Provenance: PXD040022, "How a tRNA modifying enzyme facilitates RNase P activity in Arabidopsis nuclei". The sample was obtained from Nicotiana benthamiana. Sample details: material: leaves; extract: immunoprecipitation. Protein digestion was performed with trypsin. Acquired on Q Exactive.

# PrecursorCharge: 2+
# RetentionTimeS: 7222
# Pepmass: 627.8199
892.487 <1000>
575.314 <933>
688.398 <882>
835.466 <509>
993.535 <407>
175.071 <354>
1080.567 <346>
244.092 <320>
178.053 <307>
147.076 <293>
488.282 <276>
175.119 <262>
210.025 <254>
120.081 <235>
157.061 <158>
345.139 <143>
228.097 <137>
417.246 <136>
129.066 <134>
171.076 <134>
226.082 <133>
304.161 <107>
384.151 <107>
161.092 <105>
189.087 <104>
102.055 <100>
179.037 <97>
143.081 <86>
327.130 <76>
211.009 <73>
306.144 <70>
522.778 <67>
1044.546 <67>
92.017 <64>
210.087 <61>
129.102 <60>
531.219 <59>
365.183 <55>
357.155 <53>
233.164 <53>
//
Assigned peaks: y1 = 175.119, y2 = 304.161, y3 = 417.246, y4 = 488.282, y5 = 575.314, y6 = 688.398, y7 = 835.466, y8 = 892.487, y9 = 993.535, y10 = 1080.567, b2 = 175.071, b2-H2O = 157.061, b3-H2O = 244.092, b4-H2O = 345.139, a2 = 147.076, int. ST-CO = 161.092, int. ST-H2O = 171.076, int. ST = 189.087, int. TGF = 306.144, imm E = 102.055, imm F = 120.081
Best match: SSSTGFLSAIER [99%]
Modifications: none; Chemical formula: C53H87N15O20; Calculated monoisotopic mass: 1253.6252 Da; Bond coverage: 10 of 11; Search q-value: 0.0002